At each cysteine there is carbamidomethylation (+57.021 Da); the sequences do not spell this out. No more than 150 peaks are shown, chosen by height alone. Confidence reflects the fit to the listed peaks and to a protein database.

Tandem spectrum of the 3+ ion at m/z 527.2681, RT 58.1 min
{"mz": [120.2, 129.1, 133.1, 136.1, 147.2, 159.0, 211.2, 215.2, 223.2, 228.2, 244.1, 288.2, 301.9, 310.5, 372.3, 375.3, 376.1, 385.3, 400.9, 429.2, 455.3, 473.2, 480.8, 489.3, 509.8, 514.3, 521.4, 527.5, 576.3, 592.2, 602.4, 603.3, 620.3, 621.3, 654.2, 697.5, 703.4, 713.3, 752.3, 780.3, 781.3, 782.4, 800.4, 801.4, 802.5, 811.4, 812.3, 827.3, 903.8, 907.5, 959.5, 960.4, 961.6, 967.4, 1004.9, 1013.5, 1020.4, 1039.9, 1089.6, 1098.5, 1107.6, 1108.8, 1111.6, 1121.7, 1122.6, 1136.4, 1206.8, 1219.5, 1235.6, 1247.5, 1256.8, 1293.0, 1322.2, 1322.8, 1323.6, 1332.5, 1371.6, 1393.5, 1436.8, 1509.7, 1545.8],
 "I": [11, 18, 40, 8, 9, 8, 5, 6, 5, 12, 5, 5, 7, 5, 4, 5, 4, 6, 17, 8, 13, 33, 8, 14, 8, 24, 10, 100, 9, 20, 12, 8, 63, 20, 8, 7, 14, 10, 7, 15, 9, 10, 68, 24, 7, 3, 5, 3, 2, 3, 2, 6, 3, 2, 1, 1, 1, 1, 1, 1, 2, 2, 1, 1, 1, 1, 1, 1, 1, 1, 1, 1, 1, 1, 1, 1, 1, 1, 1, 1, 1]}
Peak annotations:
y1 147.2
y3 375.3
y4 489.3
y5 602.4
y6 703.4
y7 800.4
y7^2 400.9
y9 1107.6
b2^2 136.1
b3 372.3
b4 473.2
b5 620.3
b6 780.3
y2-18 244.1
b4-18 455.3
b4-18^2 228.2
a1 or y1-18 129.1
y8^2 or b8-18^2 480.8
precursor-18^3 521.4
imm F 120.2
b5 M+1 621.3
b6 M+1 781.3
y7 M+1 801.4
y9 M+1 1108.8
Top hit: RNTTFCPTINLDK (very high, 99%)
Mods: only the fixed ones | Elemental formula: C67H110N20O22S | Calculated monoisotopic mass: 1578.7824 Da | Error: +0.0 ppm | Matched intensity: 52% | Bonds covered: 10 of 12 | From protein: Large ribosomal subunit protein uL15 (rpl27a, Q6P2M0) | Species: Danio rerio | Neutral mass: 1578.782 Da

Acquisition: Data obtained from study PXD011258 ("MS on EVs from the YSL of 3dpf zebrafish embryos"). Sampled organism(s): Danio rerio. The study characterises extracellular vesicles (exosomes) in zebrafish using CD63-pHluorin as a marker. EVs from cultured zebrafish fibroblasts were profiled first. Then EVs from dissociated 3 dpf embryos expressing CD63-pHluorin in the yolk syncytial layer were enriched by GFP-trap and compared with a background pull-down from non-expressing control embryos. The sample: material: extracellular vesicles. Digested with trypsin. Spectra were recorded on LTQ Orbitrap using HCD fragmentation. Expect fragment mass errors of up to 0.5 m/z.